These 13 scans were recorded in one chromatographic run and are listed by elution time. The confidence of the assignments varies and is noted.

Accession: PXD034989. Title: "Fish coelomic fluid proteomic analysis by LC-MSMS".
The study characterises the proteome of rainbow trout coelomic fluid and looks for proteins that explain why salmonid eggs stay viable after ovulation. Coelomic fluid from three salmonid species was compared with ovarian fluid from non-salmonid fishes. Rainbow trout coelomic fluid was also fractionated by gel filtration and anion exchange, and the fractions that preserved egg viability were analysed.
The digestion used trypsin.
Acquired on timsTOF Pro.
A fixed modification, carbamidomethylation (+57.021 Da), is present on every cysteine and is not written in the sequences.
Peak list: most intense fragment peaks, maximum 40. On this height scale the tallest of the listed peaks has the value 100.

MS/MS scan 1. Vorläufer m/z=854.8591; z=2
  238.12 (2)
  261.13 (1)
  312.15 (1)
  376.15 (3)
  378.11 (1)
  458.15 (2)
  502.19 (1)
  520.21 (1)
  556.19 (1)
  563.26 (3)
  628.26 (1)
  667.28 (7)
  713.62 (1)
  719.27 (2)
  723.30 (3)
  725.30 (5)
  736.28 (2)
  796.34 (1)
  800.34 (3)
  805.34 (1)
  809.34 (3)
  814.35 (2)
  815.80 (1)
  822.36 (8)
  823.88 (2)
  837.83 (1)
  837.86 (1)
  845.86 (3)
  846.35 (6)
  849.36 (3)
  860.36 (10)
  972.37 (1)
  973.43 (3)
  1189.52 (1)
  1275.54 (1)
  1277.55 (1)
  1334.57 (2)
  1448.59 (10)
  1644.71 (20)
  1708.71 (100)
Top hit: M(ox)IDGSSEIHCEETGK (99%)
Modified residues: oxidation on M1; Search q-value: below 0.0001
Peak annotations:
- b2+, 261.13
- b3+, 376.15
- b5-H2O+, 502.19
- b5+, 520.21
- y5+, 563.26
- y12++, 667.28
- y6+, 723.30
- b7+, 736.28
- parent-H2O++, 845.86
- parent-NH3++, 846.35
- b8+, 849.36
- y7+, 860.36
- y8+, 973.43
- y10+, 1189.52
- y13+, 1448.59
- parent+, 1708.71

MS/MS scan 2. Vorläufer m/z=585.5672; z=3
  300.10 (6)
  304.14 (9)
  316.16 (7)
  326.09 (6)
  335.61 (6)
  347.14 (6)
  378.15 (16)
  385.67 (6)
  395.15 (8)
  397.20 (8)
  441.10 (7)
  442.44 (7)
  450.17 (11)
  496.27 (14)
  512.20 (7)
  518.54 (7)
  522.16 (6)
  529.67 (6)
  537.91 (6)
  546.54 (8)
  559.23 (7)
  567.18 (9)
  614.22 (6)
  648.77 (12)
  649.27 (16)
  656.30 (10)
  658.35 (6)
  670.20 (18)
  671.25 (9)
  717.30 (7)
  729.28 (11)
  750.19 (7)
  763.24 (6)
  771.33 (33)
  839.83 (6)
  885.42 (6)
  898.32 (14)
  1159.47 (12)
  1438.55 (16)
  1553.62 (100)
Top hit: SNPCHCDIDCVSYK (99%)
Modified residues: only the fixed ones; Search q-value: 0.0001
Peak annotations:
- internal-CVS, 347.14
- internal-PCH, 395.15
- y3+, 397.20
- y4+, 496.27
- y12+++, 518.54
- y10++, 648.77
- y5+, 656.30
- internal-PCHCD, 670.20
- y6+, 771.33
- y9+, 1159.47
- y11-H2O+, 1438.55
- y12+, 1553.62

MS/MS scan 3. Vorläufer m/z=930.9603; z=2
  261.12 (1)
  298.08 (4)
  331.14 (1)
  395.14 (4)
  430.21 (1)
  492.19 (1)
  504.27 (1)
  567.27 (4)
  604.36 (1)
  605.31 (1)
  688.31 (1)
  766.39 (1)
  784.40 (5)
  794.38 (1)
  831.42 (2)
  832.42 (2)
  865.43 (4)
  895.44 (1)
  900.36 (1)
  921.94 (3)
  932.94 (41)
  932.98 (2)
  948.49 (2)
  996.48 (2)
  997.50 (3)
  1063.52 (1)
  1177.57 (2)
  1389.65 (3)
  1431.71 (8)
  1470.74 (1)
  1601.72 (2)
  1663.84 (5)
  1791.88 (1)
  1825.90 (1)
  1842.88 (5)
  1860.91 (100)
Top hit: AQMVHQSLTPYTEDLK (90%)
Modified residues: none; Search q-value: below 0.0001
Peak annotations:
- b3+, 331.14
- b4+, 430.21
- y4+, 504.27
- b5+, 567.27
- y5+, 605.31
- y14++, 831.42
- y7+, 865.43
- b8+, 895.44
- b9+, 996.48
- y12+, 1431.71
- b14+, 1601.72
- parent+, 1860.91

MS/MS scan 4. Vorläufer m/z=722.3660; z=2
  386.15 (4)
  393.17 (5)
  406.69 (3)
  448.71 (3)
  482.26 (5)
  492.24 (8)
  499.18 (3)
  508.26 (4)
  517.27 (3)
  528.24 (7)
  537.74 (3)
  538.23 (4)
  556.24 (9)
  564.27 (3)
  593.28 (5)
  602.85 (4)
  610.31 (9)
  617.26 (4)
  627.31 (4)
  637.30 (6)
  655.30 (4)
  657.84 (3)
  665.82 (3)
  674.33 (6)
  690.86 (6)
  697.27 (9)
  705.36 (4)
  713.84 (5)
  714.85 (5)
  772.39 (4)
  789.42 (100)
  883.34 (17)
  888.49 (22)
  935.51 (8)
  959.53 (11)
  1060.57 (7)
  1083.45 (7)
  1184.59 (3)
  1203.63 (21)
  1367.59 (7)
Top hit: YGYTAVPASYPVR (90%)
Modified residues: none; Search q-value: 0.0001
Peak annotations:
- internal-GYTA, 393.17
- y4-NH3+, 517.27
- a5+, 528.24
- b5-H2O+, 538.23
- b5+, 556.24
- a6+, 627.31
- b6-H2O+, 637.30
- b6+, 655.30
- parent-NH3++, 713.84
- y7-NH3+, 772.39
- y7+, 789.42
- y8+, 888.49
- y9+, 959.53
- y10+, 1060.57

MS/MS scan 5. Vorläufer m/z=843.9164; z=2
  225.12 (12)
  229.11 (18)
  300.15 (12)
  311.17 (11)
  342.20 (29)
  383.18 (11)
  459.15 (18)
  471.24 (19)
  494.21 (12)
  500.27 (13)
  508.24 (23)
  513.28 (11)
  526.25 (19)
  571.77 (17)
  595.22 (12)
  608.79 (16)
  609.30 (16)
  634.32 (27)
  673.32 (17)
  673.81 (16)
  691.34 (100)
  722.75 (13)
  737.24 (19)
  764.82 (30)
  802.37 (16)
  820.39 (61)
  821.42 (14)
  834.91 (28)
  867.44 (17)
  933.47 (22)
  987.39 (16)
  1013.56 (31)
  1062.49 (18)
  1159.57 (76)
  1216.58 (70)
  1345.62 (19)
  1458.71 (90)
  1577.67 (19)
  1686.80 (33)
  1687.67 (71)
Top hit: VEIEGPEIEGPEGGFK (50%); alternatively VEIEGPELEGPEGGFK (50%)
Peak annotations for the first candidate:
- b2+, 229.11
- internal-IEG, 300.15
- b3+, 342.20
- b4+, 471.24
- internal-PEIEG, 526.25
- y11-NH3++, 571.77
- y12++, 608.79
- y6+, 634.32
- y13++, 673.32
- y7+, 691.34
- y8-H2O+, 802.37
- y8+, 820.39
- parent-H2O++, 834.91
- b8+, 867.44
- y9+, 933.47
- y10+, 1062.49
- y11+, 1159.57
- y12+, 1216.58
- y13+, 1345.62
- y14+, 1458.71
- parent+, 1686.80

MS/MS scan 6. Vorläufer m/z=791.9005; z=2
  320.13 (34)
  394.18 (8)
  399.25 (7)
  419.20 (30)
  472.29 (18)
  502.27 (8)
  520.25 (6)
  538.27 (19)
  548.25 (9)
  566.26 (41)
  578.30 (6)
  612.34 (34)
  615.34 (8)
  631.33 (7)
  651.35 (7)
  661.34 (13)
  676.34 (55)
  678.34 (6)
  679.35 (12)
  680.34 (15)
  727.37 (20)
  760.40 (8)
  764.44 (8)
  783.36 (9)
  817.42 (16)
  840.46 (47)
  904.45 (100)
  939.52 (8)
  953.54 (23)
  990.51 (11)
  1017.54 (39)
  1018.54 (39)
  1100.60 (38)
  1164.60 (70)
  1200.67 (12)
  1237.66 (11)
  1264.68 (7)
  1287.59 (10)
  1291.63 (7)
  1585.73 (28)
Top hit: TAM(ox)VFLLDGM(ox)PSLR (90%)
Modified residues: oxidation on M3 and oxidation on M10; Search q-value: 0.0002
Peak annotations:
- b3+, 320.13
- b4+, 419.20
- y4+, 472.29
- b5-CH4SO+, 502.27
- a5+, 538.27
- b5-H2O+, 548.25
- b5+, 566.26
- y6-CH4SO+, 612.34
- b6-CH4SO+, 615.34
- a6+, 651.35
- b6-H2O+, 661.34
- y6+, 676.34
- b6+, 679.35
- y7-CH4SO+, 727.37
- y8-CH4SO+, 840.46
- y8+, 904.45
- y9-CH4SO+, 953.54
- y9+, 1017.54
- y9+ isotope, 1018.54
- y10-CH4SO+, 1100.60
- y10+, 1164.60

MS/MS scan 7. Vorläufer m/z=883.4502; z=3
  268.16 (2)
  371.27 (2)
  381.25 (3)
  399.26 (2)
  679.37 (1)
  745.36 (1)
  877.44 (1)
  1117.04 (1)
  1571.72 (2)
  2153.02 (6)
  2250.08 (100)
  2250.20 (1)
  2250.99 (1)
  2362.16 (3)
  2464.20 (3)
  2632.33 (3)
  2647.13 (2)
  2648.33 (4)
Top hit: LATLPPSGQVLPHNNPCYITGWGR (60%)
Peak annotations:
- b3-H2O+, 268.16
- a4+, 371.27
- b4-H2O+, 381.25
- b4+, 399.26
- parent-H2O+++, 877.44
- y20-NH3++, 1117.04
- y13+, 1571.72
- y19+, 2153.02
- y20+, 2250.08
- y22+, 2464.20
- parent+, 2648.33

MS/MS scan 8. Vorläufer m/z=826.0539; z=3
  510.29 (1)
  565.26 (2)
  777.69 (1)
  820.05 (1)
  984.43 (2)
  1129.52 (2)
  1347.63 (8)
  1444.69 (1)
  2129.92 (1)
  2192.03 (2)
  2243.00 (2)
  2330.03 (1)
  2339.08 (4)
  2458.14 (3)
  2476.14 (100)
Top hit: HFEEYRDELKPFMEDYLSK (90%)
Modified residues: none; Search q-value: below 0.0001
Peak annotations:
- y4+, 510.29
- y9++, 565.26
- parent-H2O+++, 820.05
- y9+, 1129.52
- b10+, 1347.63
- b11+, 1444.69
- b16+, 2129.92
- y17+, 2192.03
- b17+, 2243.00
- b18+, 2330.03
- y18+, 2339.08
- parent+, 2476.14

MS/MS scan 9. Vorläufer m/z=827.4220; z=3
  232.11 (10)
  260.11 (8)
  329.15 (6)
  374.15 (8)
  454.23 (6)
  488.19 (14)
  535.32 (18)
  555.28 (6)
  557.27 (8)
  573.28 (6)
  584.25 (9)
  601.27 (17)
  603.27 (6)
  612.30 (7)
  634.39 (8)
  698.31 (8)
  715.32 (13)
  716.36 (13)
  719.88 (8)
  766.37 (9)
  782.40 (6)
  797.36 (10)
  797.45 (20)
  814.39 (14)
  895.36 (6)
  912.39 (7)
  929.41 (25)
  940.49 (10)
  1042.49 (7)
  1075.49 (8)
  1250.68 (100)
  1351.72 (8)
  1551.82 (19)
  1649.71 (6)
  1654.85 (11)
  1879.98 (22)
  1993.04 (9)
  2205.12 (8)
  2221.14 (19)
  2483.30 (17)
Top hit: CVNNLNVDISTPDLQYVYKPK (99%)
Modified residues: only the fixed ones; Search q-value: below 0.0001
Peak annotations:
- a2+, 232.11
- b2+, 260.11
- b3+, 374.15
- internal-PDLQ, 454.23
- b4+, 488.19
- y4+, 535.32
- a5+, 573.28
- b5-NH3+, 584.25
- b5+, 601.27
- y5+, 634.39
- b6+, 715.32
- internal-PDLQYV, 716.36
- y12++, 719.88
- b7-NH3+, 797.36
- y6+, 797.45
- b7+, 814.39
- b8-NH3+, 912.39
- b8+, 929.41
- y16++, 940.49
- b9+, 1042.49
- y10+, 1250.68
- y11+, 1351.72
- y13+, 1551.82
- y16+, 1879.98
- y17+, 1993.04
- y19+, 2221.14

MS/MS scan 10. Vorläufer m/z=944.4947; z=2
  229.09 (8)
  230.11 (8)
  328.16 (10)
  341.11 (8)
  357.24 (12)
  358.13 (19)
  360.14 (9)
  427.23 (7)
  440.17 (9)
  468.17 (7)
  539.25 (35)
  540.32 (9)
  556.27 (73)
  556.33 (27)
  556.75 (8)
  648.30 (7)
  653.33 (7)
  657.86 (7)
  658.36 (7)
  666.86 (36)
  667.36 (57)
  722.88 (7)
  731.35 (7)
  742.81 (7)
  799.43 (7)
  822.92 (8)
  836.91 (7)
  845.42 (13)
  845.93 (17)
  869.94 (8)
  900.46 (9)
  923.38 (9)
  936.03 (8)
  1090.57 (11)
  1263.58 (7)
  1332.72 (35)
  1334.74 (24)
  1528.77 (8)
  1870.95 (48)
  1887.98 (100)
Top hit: VVNNEPM(ox)TGFLIEAIPK (90%)
Modified residues: oxidation on M7; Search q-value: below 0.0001
Peak annotations:
- internal-VNN, 328.16
- y3+, 357.24
- b4+, 427.23
- b5-NH3+, 539.25
- b5+, 556.27
- b6+, 653.33
- y12-H2O++, 657.86
- y12-NH3++, 658.36
- y12++, 666.86
- y12++ isotope, 667.36
- y13-NH3++, 722.88
- y15-NH3++, 836.91
- y15++, 845.42
- y15++ isotope, 845.93
- y12+, 1332.72
- parent+, 1887.98

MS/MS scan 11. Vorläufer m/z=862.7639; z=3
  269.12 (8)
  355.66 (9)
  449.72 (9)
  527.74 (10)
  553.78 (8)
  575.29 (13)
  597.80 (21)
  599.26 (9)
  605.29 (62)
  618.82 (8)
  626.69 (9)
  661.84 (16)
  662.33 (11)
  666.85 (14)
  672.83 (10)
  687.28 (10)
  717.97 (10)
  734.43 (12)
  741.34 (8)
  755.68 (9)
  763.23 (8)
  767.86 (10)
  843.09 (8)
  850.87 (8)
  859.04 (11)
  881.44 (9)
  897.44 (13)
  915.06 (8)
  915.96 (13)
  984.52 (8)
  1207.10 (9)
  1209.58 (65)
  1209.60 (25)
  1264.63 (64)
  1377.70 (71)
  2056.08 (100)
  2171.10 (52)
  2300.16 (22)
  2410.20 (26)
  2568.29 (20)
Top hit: GTQEDPIRPQAALPDLQGFEFEK (90%)
Modified residues: none; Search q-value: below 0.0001
Peak annotations:
- b3-H2O+, 269.12
- y10++, 605.29
- y11++, 661.84
- b7+, 741.34
- b8+, 897.44
- b17++, 915.96
- y10+, 1209.58
- b12+, 1264.63
- b13+, 1377.70
- y18+, 2056.08
- y19+, 2171.10
- y20+, 2300.16
- y21-H2O+, 2410.20

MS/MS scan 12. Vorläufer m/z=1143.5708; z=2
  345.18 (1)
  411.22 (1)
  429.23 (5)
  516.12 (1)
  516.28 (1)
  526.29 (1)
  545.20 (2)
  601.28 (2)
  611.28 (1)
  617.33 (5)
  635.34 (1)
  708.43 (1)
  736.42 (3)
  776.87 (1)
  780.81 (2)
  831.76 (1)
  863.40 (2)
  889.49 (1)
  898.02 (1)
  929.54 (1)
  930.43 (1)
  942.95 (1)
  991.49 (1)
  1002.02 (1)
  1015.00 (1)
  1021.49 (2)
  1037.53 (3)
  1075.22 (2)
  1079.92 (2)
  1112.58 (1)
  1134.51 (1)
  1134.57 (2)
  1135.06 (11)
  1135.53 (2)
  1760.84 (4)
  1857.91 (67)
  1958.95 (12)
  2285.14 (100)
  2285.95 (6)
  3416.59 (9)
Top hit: M(ox)GVFTDAGLIFQSNTAGGTNIR (60%)
Peak annotations:
- y6+, 617.33
- b10+, 1021.49
- parent-H2O++, 1134.57
- parent-NH3++, 1135.06

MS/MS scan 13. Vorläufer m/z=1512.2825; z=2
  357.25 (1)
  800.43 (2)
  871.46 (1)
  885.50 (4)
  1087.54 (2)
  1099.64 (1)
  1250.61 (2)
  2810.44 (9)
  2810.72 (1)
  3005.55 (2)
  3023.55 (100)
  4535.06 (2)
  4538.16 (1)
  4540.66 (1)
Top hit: NVPLFQTATDYPTFSELTIGTLEQPLK (90%)
Modified residues: none; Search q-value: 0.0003
Peak annotations:
- y3+, 357.25
- b7+, 800.43
- b8+, 871.46
- y8+, 885.50
- b10+, 1087.54
- y10+, 1099.64
- b11+, 1250.61
- y25+, 2810.44
- parent+, 3023.55